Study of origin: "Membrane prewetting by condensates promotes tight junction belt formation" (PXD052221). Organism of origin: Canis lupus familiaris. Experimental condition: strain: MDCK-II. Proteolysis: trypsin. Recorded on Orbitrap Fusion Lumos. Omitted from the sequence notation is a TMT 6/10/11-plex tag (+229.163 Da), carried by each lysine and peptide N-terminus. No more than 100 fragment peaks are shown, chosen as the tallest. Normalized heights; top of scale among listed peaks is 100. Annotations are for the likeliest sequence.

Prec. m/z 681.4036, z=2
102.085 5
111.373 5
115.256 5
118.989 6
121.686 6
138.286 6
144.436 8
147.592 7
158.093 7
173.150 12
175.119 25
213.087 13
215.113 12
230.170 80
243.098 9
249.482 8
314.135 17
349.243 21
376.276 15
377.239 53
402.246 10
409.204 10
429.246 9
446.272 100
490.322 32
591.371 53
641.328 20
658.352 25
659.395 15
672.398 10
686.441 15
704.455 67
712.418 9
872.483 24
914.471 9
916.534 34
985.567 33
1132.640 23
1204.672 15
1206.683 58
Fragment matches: 175.119 (y1 +R); 446.272 (y4 +TLG); 658.352 (y6 +PD); 872.483 (y8 +TL); 985.567 (y9 +L); 377.239 (b1 +F); 490.322 (b2 +L); 591.371 (b3 +T); 704.455 (b4 +L); 916.534 (b6 +PD); 158.093 (y1-17); 215.113 (y2-17); 429.246 (y4-17); 641.328 (y6-17); 686.441 (b4-18); 349.243 (a1); 672.398 (precursor-18^2); 213.087 (internal PD); 314.135 (internal PDT); 230.170 (whole tag)
Sequence: FLTLPDTLGR [near certain, 99%]
PTMs: only the fixed ones
Molecular formula: C60[13C]4H105N14[15N]O17
Calculated monoisotopic mass: 1360.7917 Da
Precursor mass error: +0.7 ppm
Backbone bonds with an ion: 6 of 9
Protein's organism: Canis lupus